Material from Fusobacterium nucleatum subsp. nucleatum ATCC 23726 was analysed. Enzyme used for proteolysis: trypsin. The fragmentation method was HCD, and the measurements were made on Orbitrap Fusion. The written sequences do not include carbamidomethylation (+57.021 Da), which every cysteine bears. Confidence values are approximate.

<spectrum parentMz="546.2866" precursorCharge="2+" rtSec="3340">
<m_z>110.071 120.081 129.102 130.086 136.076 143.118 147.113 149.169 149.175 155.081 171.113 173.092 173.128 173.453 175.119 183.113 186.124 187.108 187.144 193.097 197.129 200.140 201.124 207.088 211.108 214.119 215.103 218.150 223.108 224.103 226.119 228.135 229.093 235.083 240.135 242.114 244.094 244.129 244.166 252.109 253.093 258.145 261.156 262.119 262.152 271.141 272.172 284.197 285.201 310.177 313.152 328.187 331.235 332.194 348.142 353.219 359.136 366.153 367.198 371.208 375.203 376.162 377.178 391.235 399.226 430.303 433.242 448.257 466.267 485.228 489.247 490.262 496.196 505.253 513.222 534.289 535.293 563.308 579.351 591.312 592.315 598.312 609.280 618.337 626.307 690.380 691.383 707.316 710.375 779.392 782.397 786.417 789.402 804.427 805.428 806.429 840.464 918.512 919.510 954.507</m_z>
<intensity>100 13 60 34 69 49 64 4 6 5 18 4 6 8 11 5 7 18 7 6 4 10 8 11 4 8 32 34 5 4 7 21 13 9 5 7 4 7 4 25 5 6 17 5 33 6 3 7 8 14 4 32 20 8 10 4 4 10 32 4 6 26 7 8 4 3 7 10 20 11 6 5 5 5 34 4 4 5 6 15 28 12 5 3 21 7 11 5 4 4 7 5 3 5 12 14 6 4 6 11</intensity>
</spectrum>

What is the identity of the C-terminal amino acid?
Lysine [K].

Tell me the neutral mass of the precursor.
M = (m/z − 1.00728) × 2 = 1090.559 Da.

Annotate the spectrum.
110.07: H immonium, 120.08: F immonium, 129.10: y1-H2O, 130.09: y1-NH3, 136.08: Y immonium, 147.11: y1, 235.08: b2-NH3, 252.11: b2, 310.18: y2, 348.14: b3-H2O, 366.15: b3, 367.20: y3, 375.20: NFI internal, 376.16: NNF internal, 433.24: IVGY internal, 448.26: y4-H2O, 466.27: y4, 485.23: a4, 489.25: NNFI internal, 496.20: b4-NH3, 513.22: b4, 579.35: y5, 598.31: a5, 609.28: b5-NH3, 626.31: b5, 782.40: b7, 840.46: y7, 954.51: y8

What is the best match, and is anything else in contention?
HNNFIVGYK (99%)

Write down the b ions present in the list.
b2, b3, b4, b5 and b7.

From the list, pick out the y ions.
y1, y2, y3, y4, y5, y7 and y8.

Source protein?
Uncharacterized protein (HMPREF0397_1323, D5RDN8), residues 61 to 69.